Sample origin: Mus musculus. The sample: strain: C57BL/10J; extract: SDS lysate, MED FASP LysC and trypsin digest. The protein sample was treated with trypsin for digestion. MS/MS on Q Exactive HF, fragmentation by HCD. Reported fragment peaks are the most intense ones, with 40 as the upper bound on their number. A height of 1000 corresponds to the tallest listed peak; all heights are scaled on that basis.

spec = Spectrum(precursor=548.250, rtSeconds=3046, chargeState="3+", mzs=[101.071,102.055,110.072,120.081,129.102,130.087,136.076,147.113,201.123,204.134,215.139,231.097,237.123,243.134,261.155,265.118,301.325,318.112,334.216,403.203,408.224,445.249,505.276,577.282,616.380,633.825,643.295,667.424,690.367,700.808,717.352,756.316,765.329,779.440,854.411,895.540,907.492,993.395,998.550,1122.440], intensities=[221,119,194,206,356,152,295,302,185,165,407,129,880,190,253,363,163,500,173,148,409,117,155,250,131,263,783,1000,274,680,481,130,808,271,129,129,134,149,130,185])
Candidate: IEDLRSECSSDFGGK - very strong
Modified residues: none
Protein: GTPase-activating protein and VPS9 domain-containing protein 1 (Gapvd1, Q6PAR5)
Species: Mus musculus
Residues whose order the peaks leave open: L4-D11
Fragment matches: [(102.055, "Imm-E"), (120.081, "Imm-F"), (129.102, "y1-18"), (130.087, "y1-17"), (147.113, "y1"), (204.134, "y2"), (215.139, "a2"), (243.134, "b2"), (261.155, "y3"), (408.224, "y4"), (643.295, "y12^2+"), (700.808, "y13^2+"), (765.329, "y14^2+")]